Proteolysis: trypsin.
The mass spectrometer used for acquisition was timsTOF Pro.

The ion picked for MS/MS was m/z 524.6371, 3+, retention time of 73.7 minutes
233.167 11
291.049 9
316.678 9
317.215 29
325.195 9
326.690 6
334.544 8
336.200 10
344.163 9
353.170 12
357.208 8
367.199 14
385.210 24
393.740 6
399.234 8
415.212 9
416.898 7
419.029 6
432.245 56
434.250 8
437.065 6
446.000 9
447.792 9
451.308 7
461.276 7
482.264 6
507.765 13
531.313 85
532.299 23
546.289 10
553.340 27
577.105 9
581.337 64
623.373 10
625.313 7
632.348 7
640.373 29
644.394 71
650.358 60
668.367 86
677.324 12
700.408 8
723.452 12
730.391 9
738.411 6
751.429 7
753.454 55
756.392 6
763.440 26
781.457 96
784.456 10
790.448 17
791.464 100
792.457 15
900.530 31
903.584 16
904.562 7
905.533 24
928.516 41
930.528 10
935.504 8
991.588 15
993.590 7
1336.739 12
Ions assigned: 317.215 y3 +GIK; 432.245 y4 +N(+0.98); 531.313 y5 +V; 644.394 y6 +L; 791.464 y7 +F; 904.562 y8 +I; 991.588 y9 +S; 482.264 b4; 581.337 b5 +V; 668.367 b6 +S; 781.457 b7 +I; 928.516 b8 +F; 415.212 y4-NH3; 650.358 b6-H2O; 763.440 b7-H2O; 553.340 a5; 640.373 a6; 753.454 a7; 900.530 a8; 461.276 internal SIFL
Best hit: ERVPVSIFLVN(+0.98)GIK, probability 0.98
Molecular formula: C73H122N18O20
Theoretical neutral mass: 1570.9083 Da
Precursor error: -11.9 ppm
Explained intensity: 66%
Backbone bonds with an ion: 8 of 13
Neutral mass: 1570.889 Da
Order not shown by the fragments: E1-P4, G12-K14